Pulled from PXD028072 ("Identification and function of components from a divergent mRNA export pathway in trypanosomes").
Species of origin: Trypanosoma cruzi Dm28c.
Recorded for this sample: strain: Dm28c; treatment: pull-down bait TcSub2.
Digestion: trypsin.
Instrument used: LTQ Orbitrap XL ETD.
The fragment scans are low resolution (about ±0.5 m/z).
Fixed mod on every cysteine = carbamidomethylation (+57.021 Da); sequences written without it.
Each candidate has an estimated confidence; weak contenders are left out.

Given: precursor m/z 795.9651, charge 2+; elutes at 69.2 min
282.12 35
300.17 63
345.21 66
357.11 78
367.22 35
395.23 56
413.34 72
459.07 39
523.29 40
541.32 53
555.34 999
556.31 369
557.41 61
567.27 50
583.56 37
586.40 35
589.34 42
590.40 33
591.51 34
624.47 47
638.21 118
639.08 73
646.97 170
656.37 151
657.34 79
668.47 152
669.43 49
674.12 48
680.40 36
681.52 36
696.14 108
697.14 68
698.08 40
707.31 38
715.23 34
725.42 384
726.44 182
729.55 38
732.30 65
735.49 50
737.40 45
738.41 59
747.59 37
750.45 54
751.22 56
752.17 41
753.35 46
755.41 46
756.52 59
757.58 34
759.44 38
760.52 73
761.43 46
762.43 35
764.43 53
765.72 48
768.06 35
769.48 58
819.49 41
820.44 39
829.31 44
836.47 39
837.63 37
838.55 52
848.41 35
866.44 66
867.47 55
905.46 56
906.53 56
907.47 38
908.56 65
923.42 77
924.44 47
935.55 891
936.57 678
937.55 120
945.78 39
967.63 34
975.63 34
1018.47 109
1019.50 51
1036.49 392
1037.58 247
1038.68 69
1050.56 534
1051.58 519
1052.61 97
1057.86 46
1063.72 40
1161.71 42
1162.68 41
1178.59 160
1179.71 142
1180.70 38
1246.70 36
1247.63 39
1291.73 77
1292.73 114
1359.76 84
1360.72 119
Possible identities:
- EAVLQDPLGLPIIGR (confidence 0.99)
PTMs: none
Monoisotopic mass: 1589.9141 Da
Error: +1.0 ppm
Intensity explained: 63%
Backbone bonds with an ion: 11 of 14
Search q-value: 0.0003
Order taken from the database: E1-A2, P11-I12, G14-R15
Interpreted peaks:
- b3-H2O, 282.12
- b3, 300.17
- y3, 345.21
- b4-H2O, 395.23
- b4, 413.34
- b5-H2O, 523.29
- b5, 541.32
- y5, 555.34
- y5 13C, 556.31
- b6-H2O, 638.21
- b6, 656.37
- b6 13C, 657.34
- y6, 668.47
- y6 13C, 669.43
- y13++, 696.14
- y7, 725.42
- y7 13C, 726.44
- b7, 753.35
- y8, 838.55
- b8-H2O, 848.41
- b8, 866.44
- b9-H2O, 905.46
- b9, 923.42
- b9 13C, 924.44
- y9, 935.55
- y9 13C, 936.57
- b10-H2O, 1018.47
- b10, 1036.49
- b10 13C, 1037.58
- y10, 1050.56
- y11, 1178.59
- y11 13C, 1179.71
- b12, 1246.70
- y12, 1291.73
- b13, 1359.76